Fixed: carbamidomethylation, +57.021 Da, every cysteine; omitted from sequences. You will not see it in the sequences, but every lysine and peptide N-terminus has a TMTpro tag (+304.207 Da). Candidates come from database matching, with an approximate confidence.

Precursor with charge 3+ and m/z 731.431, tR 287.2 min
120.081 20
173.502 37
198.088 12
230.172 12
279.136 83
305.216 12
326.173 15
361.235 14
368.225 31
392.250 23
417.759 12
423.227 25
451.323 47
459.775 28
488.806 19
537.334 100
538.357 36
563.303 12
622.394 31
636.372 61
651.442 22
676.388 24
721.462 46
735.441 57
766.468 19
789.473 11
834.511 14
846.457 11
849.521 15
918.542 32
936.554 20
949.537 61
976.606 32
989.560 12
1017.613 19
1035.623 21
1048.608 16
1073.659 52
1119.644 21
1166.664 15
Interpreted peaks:
y1: 451.323
y2: 538.357
y3: 651.442
y4: 766.468
y6: 976.606
y6^2: 488.806
y7: 1073.659
y7^2: 537.334
b1: 392.250
b3: 636.372
b4: 735.441
b5: 834.511
b6: 949.537
b7: 1048.608
b8: 1119.644
internal PLD: 326.173
internal PPLD: 423.227
imm F: 120.081
tag ion: 305.216
Interpretation: SPFVVN[Deamidated]VAPPLDLSK
Posterior probability: 99%
Modified residues: deamidation on N6 | Molecular formula: C90[13C]14H168N18[15N]4O28 | Theoretical neutral mass: 2191.2750 Da | Share of listed intensity explained: 57% | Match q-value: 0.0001 | Species: Mus musculus | Precursor neutral mass: 2191.271 Da | Order taken from the database: P2-F3, P10-L11

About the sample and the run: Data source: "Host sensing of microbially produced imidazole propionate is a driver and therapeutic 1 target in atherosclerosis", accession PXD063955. The biological source of the sample is Mus musculus. Proteins were digested with trypsin. The fragmentation method was HCD, and the measurements were made on Orbitrap Fusion.